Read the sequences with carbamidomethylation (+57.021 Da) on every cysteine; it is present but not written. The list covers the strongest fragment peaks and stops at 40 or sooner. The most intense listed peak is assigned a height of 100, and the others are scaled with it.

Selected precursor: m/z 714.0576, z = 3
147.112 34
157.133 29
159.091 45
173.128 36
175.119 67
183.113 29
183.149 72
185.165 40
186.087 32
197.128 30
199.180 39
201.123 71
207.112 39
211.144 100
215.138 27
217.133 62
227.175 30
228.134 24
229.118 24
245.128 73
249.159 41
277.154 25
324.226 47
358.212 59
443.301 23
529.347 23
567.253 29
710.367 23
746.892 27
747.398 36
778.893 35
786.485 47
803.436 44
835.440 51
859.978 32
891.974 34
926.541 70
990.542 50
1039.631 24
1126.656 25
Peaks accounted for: b2 at 245.13; y10-CH4SO at 926.54; y1 at 175.12; a2 at 217.13; b3 at 358.21; y17++ at 835.44; y10 at 990.54; y8 at 786.49; internal PLI at 324.23; y17-CH4SO++ at 803.44; y16-CH4SO++ 13C at 747.40; y16++ at 778.89; y18++ at 891.97; y18-CH4SO++ at 859.98; y16-CH4SO++ at 746.89; y12-CH4SO at 1126.66; y11-CH4SO at 1039.63; internal LGG at 228.13; y5 at 529.35
Candidates, best first:
1) FPLILGGDHSIGM[Oxidation]GSLAGILR (0.90)
Theoretical neutral mass: 2139.1510 Da
Error: -0.0 ppm
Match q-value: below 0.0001
Protein match: Arginase (PTTT1_LOCUS21982, A0A8J9S5Z0)
Organism: Phaeodactylum tricornutum
Order taken from the database: F1-P2, G6-I11, G12-M13, G14-L16, A17-L20

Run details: The biological material was derived from Phaeodactylum tricornutum. The sample: material: cells. The proteins were cleaved with trypsin. The mass spectrometer was Q Exactive Plus.